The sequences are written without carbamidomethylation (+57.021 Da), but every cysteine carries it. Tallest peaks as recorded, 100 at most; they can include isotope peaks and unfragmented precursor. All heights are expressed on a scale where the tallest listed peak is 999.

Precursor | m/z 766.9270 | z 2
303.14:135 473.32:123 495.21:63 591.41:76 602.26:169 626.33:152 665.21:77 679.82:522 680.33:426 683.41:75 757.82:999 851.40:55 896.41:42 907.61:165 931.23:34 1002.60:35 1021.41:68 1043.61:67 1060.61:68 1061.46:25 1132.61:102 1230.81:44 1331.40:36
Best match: SSPGALLGFTEAVQR [probable, 90%]
PTMs: none
Explained intensity: 76%
Backbone bonds with an ion: 6 of 14
Protein: Large ribosomal subunit protein uL1 (rplA, S7UJI6)
Location: 15-29
Taxon: Desulfococcus multivorans
Precursor neutral mass: 1531.839 Da
Residues the ladder does not order: P3-L7, F9-T10, A12-V13, Q14-R15
What each peak is:
| m/z | ion |
|---|---|
| 303.14 | y2 |
| 473.32 | y4 |
| 602.26 | y5 |
| 907.61 | y8 |
| 679.82 | y13^2 |
| 626.33 | b7 |
| 683.41 | b8 |
| 1060.61 | b11 |
| 1230.81 | b13 |
| 1002.60 | y9-H2O |
| 495.21 | b6-H2O |
| 665.21 | b8-H2O |
| 1043.61 | b11-NH3 |
| 757.82 | parent-H2O^2 |
| 1061.46 | b11+i |

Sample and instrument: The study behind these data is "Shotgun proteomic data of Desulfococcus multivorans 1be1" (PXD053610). Organism of origin: Desulfococcus multivorans DSM 2059. Cell pellets lysed in urea/thiourea buffer, reduced (DTT), alkylated (iodoacetamide), trypsin in-solution digest; nanoLC trap-column with 25 cm C18, 240-min gradient; captive spray ESI, amaZon speed ETD ion trap, positive mode, top-20 MS/MS. Sample conditions: strain: 1be1 (DSM 2059); material: cells; extract: whole-cell lysate, tryptic digest (soluble proteins, shotgun). The proteins had been digested by trypsin. Which instrument? Bruker Daltonics amaZon series. The fragment scans are low resolution (about ±0.5 m/z).